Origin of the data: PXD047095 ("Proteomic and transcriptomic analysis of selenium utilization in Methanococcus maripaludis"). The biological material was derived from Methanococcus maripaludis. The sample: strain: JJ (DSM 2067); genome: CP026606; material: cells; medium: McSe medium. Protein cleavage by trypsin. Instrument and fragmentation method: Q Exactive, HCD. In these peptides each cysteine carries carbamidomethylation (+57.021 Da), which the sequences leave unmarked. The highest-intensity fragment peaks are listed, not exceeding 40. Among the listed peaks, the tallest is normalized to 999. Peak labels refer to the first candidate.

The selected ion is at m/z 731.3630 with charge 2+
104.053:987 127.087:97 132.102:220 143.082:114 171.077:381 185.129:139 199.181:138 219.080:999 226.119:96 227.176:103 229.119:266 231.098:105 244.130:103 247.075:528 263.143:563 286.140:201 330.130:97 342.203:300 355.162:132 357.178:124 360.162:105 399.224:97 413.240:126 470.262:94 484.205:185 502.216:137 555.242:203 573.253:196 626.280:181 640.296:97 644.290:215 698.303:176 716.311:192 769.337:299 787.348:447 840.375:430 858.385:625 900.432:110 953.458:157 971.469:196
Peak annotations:
mz,ion
104.053,Imm-M
132.102,y1
143.082,b2
226.119,b3-H2O
244.130,b3
263.143,y2
330.130,int. EEA
355.162,b4-H2O
484.205,b5-H2O
502.216,b5
555.242,b6-H2O
573.253,b6
626.280,b7-H2O
644.290,b7
Top hit: AATEEAAEALIEML
Certainty: 0.99
Modified residues: none
Calculated monoisotopic mass: 1460.7069 Da
Precursor mass error: +3.1 ppm
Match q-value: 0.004
Species: Methanococcus maripaludis
Measured neutral mass: 1460.711 Da